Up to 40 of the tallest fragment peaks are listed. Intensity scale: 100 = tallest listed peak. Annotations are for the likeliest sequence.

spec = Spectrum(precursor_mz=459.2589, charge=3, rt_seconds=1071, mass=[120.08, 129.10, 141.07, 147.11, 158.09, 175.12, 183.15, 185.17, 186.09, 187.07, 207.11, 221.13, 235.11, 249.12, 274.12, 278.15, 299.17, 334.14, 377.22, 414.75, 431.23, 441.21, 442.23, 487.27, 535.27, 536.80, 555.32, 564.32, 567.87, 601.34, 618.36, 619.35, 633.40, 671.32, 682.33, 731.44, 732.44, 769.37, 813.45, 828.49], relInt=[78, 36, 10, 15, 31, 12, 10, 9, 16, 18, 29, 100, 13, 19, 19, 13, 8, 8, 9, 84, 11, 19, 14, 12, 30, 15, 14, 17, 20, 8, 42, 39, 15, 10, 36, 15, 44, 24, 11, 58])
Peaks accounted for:
147.11,y1 +K
618.36,y5
731.44,y6 +L
828.49,y7 +P
414.75,y7 2+
564.32,y10 2+ +EGL
249.12,b2 +TF
129.10,y1-H2O
555.32,y10-H2O 2+
221.13,a2
187.07,internal-EG
334.14,internal-FEG
120.08,imm. F
Plausible peptides:
* TFEGLPLSEVRK (0.90)
Modifications: none; Elemental formula: C62H102N16O19; Theoretical neutral mass: 1374.7507 Da; Precursor mass error: +3.0 ppm; Intensity explained: 51%; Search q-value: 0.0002; Taxon: Mus musculus; Stretches of unproven order: T1-F2, E3-L5, S8-R11

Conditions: Taxon: Mus musculus. Recorded for this sample: material: chromatoid body from testis; genotype: control (Smg6 floxed, Ngn3-Cre negative); extract: DDX4 immunoprecipitation (chromatoid body isolation). Digestion was done with trypsin. Peptides were fragmented with HCD and the spectra were recorded on LTQ Orbitrap Elite.